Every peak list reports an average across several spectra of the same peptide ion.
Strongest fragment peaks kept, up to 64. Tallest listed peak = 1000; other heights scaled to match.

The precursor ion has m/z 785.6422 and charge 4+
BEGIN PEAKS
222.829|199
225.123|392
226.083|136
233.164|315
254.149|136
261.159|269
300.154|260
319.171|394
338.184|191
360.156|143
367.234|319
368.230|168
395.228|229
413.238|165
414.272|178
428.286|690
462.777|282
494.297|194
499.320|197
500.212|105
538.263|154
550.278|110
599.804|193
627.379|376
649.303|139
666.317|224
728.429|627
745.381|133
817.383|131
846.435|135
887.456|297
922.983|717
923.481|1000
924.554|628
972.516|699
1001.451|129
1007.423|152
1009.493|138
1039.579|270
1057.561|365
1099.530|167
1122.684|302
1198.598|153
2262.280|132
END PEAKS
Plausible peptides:
  LFINGEYTAAAENETFETVDPVTQAPLAK - fairly confident, 90%
Modified residues: none | Chemical formula: C141H215N33O48 | Calculated monoisotopic mass: 3138.5397 Da | Intensity explained: 31% | Backbone bonds with an ion: 8 of 28 | Protein match: NADP/NAD-dependent aldehyde dehydrogenase PuuC (puuC, P23883) | Location: 22-50
Ions assigned: y4 at 428.29, y5 at 499.32, y6 at 627.38, y7 at 728.43, y9 at 924.55, y9^2 at 462.78, y10 at 1039.58, b2 at 261.16, b9 at 1009.49, a2 at 233.16

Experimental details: The sample was sourced from Escherichia coli. Fragmentation method: HCD.